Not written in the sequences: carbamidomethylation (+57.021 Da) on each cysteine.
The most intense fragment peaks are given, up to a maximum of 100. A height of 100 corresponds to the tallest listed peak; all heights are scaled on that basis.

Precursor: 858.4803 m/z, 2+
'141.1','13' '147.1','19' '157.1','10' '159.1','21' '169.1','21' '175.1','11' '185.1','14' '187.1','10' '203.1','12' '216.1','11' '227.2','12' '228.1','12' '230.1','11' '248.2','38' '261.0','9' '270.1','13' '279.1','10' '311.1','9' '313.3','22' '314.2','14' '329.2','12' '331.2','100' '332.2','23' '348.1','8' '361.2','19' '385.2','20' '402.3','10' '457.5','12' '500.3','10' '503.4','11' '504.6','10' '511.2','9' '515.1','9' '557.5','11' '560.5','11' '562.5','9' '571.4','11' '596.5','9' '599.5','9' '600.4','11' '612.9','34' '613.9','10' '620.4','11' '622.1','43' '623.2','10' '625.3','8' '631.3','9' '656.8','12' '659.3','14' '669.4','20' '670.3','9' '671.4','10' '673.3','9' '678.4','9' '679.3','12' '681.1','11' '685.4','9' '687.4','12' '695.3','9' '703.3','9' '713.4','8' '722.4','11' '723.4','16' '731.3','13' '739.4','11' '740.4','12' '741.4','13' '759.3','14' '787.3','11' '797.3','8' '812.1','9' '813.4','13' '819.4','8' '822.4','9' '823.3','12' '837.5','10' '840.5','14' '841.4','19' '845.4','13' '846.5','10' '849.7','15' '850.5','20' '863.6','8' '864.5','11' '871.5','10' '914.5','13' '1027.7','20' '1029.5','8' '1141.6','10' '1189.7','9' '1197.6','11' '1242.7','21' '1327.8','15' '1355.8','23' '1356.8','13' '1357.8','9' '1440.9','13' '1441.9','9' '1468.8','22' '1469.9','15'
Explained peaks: 147.1 = y1 +K, 248.2 = y2 +T, 361.2 = y3 +I, 813.4 = b7, 914.5 = b8 +T, 1141.6 = b10 +IN, 1242.7 = b11 +T, 622.1 = b11 2+, 1355.8 = b12 +L, 1468.8 = b13 +I, 227.2 = b2-NH3, 612.9 = b11-H2O 2+, 216.1 = a2, 849.7 = precursor-H2O 2+, 1356.8 = b12 M+1, 1469.9 = b13 M+1
What it could be:
#1 SRMPNINTINTLITK [0.99]
Precursor error: +3.5 ppm
Intensity explained: 23%
Cleavages seen: 7 of 14
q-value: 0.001
From protein: Uncharacterized protein (Tb03.25B21.124, Q57XJ6)
Residues: 38-52

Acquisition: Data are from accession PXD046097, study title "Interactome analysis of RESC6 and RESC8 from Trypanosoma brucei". The sample was sourced from Trypanosoma brucei. Sample details: strain: procyclic form 29-13; material: mitochondrial extract; extract: streptavidin pulldown of biotinylated proteins; genotype: RESC6-TurboID, RESC14 RNAi. Enzyme: trypsin. The mass spectrometer used was Orbitrap Fusion Lumos, with HCD as the fragmentation method. MS2 resolution: low (0.5 m/z tolerance).